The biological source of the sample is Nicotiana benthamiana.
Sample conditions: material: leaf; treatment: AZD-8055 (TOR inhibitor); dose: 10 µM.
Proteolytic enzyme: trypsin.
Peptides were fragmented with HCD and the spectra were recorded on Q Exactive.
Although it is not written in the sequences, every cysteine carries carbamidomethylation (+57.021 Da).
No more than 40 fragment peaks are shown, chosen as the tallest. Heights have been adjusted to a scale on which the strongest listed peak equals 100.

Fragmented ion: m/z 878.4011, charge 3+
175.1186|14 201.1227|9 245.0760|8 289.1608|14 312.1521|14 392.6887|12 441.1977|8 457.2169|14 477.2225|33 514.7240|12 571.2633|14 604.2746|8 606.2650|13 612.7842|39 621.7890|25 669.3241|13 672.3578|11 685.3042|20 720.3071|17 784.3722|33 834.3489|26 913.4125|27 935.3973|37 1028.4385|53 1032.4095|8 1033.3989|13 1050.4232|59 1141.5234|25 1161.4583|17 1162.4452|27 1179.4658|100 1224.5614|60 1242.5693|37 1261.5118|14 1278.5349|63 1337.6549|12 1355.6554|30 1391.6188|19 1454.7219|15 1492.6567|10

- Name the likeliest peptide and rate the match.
  HYGVNNVEDLTLVEDTNNEGMNR
P(correct): 99%

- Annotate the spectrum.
  175.1186 [y1] | 245.0760 [int ED] | 289.1608 [y2] | 392.6887 [b7^2] | 457.2169 [b4] | 477.2225 [y4] | 514.7240 [b9^2] | 571.2633 [b5] | 606.2650 [y5] | 612.7842 [b11-H2O^2] | 621.7890 [b11^2] | 669.3241 [b12-H2O^2] | 685.3042 [b6] | 720.3071 [y6] | 784.3722 [b7] | 834.3489 [y7] | 913.4125 [b8] | 935.3973 [y8] | 1028.4385 [b9] | 1032.4095 [y9-H2O] | 1033.3989 [y9-NH3] | 1050.4232 [y9] | 1141.5234 [b10] | 1161.4583 [y10-H2O] | 1162.4452 [y10-NH3] | 1179.4658 [y10] | 1224.5614 [b11-H2O] | 1242.5693 [b11] | 1261.5118 [y11-NH3] | 1278.5349 [y11] | 1337.6549 [b12-H2O] | 1355.6554 [b12] | 1391.6188 [y12] | 1454.7219 [b13] | 1492.6567 [y13]

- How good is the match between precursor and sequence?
  Expected m/z 878.4014; deviation -0.3 ppm.

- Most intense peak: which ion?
  m/z 1179.4658: y10, the last 10 residues (EDTNNEGMNR), charge 1+.

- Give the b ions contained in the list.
  b4, b5, b6, b7, b8, b9, b10, b11, b12 and b13.